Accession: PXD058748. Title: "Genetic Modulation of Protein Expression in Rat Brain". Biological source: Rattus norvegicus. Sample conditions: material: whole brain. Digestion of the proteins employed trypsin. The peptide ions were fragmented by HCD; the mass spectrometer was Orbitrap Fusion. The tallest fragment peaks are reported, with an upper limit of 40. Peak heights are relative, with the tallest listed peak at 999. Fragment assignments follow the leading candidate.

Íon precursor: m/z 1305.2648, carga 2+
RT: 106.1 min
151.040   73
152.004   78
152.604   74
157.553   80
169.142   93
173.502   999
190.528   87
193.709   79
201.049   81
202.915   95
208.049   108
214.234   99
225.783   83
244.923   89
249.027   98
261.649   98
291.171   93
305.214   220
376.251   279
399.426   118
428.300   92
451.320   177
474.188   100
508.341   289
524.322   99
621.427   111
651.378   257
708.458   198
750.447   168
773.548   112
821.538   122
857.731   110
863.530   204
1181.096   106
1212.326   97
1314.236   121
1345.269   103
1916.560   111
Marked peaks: y1 (451.320) | y2 (508.341) | y3 (621.427) | y4 (708.458) | y5 (821.538) | b1 (376.251) | b3 (651.378) | b4 (750.447) | b5 (863.530) | tag ion (305.214)
Potential peptides:
1. [TMTpro]-AFQVLMELENPVLISLGK[TMTpro] [99%]
Modifications: a TMTpro tag on the N-terminus and a TMTpro tag on K18
Monoisotopic mass: 2608.5159 Da
Precursor error: -0.3 ppm
Intensity explained: 36%
Bonds covered: 9 of 17
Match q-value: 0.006
Neutral mass: 2608.515 Da